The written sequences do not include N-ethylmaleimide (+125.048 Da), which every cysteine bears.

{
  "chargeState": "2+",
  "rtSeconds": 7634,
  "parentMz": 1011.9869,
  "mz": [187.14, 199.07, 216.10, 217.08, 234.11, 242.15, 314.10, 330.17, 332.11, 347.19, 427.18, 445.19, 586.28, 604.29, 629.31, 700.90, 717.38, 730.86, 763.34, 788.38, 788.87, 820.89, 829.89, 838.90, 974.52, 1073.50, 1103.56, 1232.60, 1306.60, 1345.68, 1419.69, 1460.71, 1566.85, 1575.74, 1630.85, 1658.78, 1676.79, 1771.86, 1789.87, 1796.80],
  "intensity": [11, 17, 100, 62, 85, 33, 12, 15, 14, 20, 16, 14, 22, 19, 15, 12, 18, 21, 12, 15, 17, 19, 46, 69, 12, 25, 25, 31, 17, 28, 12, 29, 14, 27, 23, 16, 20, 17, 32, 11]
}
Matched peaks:
216.10: y2-H2O
217.08: y2-NH3
234.11: y2
242.15: internal LQ
314.10: internal DDT-H2O
330.17: y3-NH3
332.11: internal DDT
347.19: y3
445.19: internal LDDT
586.28: b6-H2O
604.29: b6
717.38: b7
730.86: b13(2+)
788.38: b14(2+)
788.87: b14(2+) iso1
829.89: b15-H2O(2+)
838.90: b15(2+)
974.52: b9
1103.56: b10
1232.60: b11
1306.60: y11
1345.68: b12
1419.69: y12
1460.71: b13
1575.74: b14
1658.78: b15-H2O
1676.79: b15
1771.86: b16-H2O
1789.87: b16
Ranked matches:
1. TSSQSIIKEEELDDTLQS (confident, 99%)
Elemental formula: C83H139N21O37
Theoretical neutral mass: 2021.9641 Da
Precursor mass error: -2.4 ppm
Protein's organism: Drosophila melanogaster

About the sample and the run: Taxon: Drosophila melanogaster. Peptides were generated by digestion with trypsin. Data were collected with HCD fragmentation on Q Exactive Plus.